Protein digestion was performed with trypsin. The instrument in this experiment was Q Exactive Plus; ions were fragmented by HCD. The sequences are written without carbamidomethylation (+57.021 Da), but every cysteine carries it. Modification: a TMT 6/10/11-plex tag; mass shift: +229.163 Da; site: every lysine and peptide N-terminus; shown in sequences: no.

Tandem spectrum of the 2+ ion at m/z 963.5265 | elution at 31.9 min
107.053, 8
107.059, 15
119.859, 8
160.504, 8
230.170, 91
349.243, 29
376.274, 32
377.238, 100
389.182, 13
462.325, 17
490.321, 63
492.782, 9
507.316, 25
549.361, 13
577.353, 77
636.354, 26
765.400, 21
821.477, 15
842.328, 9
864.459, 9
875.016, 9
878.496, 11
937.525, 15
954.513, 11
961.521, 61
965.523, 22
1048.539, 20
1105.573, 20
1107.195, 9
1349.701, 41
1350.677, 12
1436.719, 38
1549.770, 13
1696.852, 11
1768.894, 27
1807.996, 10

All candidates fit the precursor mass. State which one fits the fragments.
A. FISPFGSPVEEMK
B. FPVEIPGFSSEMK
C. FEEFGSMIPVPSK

Answer: A, FISPFGSPVEEMK. Number of matched b and y ions: 16 for A, 4 for B and 2 for C.

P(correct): 99%
Peak assignments: 377.238 b1, 230.170 intact tag, 577.353 b3, 490.321 b2, 961.521 y6, 1349.701 y10, 1436.719 y11, 376.274 y1, 349.243 a1, 636.354 y3, 507.316 y2, 965.523 b7, 765.400 y4, 1048.539 y7, 1105.573 y8, 462.325 a2, 821.477 b5, 549.361 a3, 389.182 int. SPFG, 954.513 prec-H2O 2+, 878.496 b6, 864.459 y5